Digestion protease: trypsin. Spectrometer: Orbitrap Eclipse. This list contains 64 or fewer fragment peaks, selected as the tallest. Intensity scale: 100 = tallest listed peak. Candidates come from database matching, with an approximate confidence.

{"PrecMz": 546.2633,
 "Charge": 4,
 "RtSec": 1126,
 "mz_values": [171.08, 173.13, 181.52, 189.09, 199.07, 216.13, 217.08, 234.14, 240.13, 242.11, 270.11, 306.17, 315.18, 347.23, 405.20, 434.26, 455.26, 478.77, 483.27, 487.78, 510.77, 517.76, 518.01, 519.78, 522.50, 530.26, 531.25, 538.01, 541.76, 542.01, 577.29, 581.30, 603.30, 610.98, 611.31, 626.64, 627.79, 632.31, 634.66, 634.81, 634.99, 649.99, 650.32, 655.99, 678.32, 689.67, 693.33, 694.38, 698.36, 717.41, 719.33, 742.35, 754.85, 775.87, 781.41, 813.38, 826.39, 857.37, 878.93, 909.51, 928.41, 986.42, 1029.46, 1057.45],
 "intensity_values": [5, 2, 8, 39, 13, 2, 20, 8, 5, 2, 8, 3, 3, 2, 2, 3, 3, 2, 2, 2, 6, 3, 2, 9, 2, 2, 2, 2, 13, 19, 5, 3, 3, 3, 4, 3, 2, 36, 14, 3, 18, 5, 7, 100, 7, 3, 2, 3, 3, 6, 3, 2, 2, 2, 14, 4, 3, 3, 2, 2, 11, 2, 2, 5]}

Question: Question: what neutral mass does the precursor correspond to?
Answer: 2181.024 Da, from (m/z − 1.00728) × 4.

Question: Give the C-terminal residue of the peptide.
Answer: Lysine (K).

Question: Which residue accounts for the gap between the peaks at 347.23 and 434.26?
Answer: With a residue mass of 87.03, serine (S) matches the gap of 87.03.

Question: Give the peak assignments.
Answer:
a2	189.09
b2-H2O	199.07
y2-H2O	216.13
b2	217.08
y2	234.14
b3-H2O	270.11
internal-ASR	315.18
y3	347.23
b8-H2O^2+	405.20
y4	434.26
y8^2+	455.26
y9-CH4SO^2+	487.78
y9-H2O^2+	510.77
y9^2+	519.78
parent-CH4SO^4+	530.26
b5	531.25
parent-H2O^4+	541.76
parent-NH3^4+	542.01
y10^2+	577.29
y5	581.30
y16^3+	603.30
y17^3+	632.31
y11^2+	634.81
y18^3+	655.99
y12^2+	678.32
y19^3+	689.67
y6	694.38
y7-CH4SO	717.41
y13^2+	742.35
y7	781.41
y15^2+	826.39
y8	909.51
b10	1029.46

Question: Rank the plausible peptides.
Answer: DTASRPAQSDDEKSLM[Oxidation]SLSK
Confidence: near certain